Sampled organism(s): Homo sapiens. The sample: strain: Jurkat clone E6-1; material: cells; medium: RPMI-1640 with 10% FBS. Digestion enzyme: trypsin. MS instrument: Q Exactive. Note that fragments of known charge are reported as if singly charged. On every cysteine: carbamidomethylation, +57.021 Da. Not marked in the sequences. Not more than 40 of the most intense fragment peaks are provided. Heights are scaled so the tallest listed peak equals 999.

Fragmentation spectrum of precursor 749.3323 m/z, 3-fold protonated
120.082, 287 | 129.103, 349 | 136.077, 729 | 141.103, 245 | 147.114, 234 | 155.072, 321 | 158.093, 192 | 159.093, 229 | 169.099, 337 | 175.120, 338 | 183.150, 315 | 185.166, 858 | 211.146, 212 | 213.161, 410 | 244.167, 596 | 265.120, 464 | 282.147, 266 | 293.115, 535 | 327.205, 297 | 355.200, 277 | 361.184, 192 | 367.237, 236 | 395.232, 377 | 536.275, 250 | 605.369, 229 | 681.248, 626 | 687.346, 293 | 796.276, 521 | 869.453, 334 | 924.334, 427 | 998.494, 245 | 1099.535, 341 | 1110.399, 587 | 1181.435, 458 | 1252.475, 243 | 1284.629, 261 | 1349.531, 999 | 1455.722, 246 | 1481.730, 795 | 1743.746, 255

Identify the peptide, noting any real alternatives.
{"YEPLPPSLPAAGEQDCCGER": "99%"}

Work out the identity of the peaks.
immonium Y at 136.077, internal PA-CO at 141.103, y1-NH3 at 158.093, internal PA at 169.099, y1 at 175.120, internal PL-CO at 183.150, internal PL at 211.146, a2 at 265.120, internal PPS at 282.147, b2 at 293.115, y3 at 361.184, internal LPPS at 395.232, internal PLPPSL at 605.369, y5 at 681.248, y6 at 796.276, y7 at 924.334, y9 at 1110.399, y10 at 1181.435, y11 at 1252.475, y12 at 1349.531, y16 at 1743.746

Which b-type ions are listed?
b2.

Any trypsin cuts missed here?
It has none.

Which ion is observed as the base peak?
What appears at m/z 1349.531 is y12, namely the last 12 residues (PAAGEQDCCGER), charge 1+.